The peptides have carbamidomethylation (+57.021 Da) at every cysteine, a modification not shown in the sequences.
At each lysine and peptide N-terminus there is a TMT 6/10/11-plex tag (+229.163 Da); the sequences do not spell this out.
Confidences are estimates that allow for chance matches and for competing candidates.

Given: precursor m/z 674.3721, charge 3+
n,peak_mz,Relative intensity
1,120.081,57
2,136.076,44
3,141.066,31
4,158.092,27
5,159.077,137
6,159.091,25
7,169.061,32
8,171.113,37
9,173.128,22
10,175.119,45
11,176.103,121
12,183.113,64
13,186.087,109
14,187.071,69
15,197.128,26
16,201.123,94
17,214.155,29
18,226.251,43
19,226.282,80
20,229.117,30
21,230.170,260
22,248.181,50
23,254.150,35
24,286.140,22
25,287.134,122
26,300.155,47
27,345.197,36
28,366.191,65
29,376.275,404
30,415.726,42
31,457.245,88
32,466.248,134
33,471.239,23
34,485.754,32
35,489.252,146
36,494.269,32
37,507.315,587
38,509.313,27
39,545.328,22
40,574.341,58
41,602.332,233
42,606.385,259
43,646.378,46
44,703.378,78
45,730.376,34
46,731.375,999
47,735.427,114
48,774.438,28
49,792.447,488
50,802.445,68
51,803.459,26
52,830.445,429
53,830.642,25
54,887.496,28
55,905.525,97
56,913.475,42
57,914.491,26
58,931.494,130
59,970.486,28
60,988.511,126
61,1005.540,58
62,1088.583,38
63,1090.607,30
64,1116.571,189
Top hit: DGSLEVTGQLGEVMK (99%)
Mods: only the fixed ones
Chemical formula: C81[13C]8H151N19[15N]2O29S
Theoretical neutral mass: 2020.0916 Da
Precursor mass error: +1.4 ppm
Source protein: Lon protease homolog, mitochondrial (LONP1, P36776)
Location: 797-811
Protein's organism: Homo sapiens
Observed mass: 2020.094 Da
Explained peaks:
  141.066 int(TG-H2O)
  158.092 int(GQ-CO)
  159.077 int(TG)
  169.061 int(GE-H2O)
  171.113 int(LG)
  173.128 int(SL-CO)
  183.113 int(SL-H2O)
  186.087 int(GQ)
  187.071 int(GE)
  201.123 int(SL)
  229.117 int(EV)
  230.170 tag ion
  286.140 int(GEV)
  287.134 int(TGQ)
  300.155 int(LGE)
  345.197 b1
  376.275 y1
  471.239 b3-H2O
  489.252 b3
  507.315 y2
  574.341 a4
  602.332 b4
  606.385 y3
  703.378 a5
  731.375 b5
  735.427 y4
  774.438 y5-H2O
  792.447 y5
  802.445 a6
  830.445 b6
  905.525 y6
  913.475 b7-H2O
  931.494 b7
  988.511 b8
  1090.607 y8
  1116.571 b9

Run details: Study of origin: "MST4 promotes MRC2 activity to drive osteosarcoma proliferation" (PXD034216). The sample analysed here came from Homo sapiens. The study examines how the kinase MST4 drives osteosarcoma cell proliferation. SaOS-2 osteosarcoma cells overexpressing MST4 were compared with empty-vector control cells (three dish replicates each) by TMT-labelled quantitative proteomics, with follow-up PRM validation and siRNA knockdown of candidate proteins. Sample conditions: strain: SaOS-2; material: osteosarcoma cells; tmt mix: MST4 overexpression and empty vector control, three replicates each. Proteolysis was carried out with trypsin. Setup: Orbitrap Fusion, HCD.